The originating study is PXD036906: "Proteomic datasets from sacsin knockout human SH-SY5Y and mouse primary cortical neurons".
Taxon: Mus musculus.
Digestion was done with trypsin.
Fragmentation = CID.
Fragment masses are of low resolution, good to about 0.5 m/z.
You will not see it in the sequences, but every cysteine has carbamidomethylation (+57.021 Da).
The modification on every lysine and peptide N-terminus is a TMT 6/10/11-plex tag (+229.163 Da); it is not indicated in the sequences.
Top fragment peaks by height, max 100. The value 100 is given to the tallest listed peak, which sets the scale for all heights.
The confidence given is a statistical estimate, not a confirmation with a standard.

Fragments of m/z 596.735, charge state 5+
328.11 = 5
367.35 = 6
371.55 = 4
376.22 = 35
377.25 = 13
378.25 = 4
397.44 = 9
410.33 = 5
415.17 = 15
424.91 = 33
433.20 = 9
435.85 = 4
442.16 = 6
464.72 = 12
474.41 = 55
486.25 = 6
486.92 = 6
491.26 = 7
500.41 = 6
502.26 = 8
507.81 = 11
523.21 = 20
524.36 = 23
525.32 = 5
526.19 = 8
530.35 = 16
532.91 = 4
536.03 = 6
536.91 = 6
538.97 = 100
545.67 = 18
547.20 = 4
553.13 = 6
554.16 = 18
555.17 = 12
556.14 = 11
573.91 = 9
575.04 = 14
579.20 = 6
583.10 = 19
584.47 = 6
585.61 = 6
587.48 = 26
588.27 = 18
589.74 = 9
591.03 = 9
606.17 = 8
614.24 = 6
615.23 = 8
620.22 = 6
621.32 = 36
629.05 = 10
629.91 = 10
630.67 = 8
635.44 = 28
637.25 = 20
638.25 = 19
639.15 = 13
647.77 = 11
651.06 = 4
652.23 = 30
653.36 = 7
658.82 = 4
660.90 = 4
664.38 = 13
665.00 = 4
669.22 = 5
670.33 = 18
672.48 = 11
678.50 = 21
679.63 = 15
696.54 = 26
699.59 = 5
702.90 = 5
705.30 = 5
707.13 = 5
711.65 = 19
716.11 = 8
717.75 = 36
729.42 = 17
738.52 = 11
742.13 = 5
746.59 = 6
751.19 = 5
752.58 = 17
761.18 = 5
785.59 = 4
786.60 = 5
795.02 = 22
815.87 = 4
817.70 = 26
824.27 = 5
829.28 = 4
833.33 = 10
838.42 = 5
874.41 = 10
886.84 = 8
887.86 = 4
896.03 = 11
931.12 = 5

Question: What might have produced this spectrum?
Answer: LVNWSCTLNSAISDIEVDKK
Estimated probability: 0.99

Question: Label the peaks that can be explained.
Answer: y5++ = 538.97; y4++ = 474.41; y15+++ = 717.75; y1 = 376.22; y3++ = 424.91; b12++ = 795.02; y1 13C = 377.25; b14++ = 896.03; b11++ = 738.52

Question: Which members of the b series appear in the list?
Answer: b11, b12 and b14.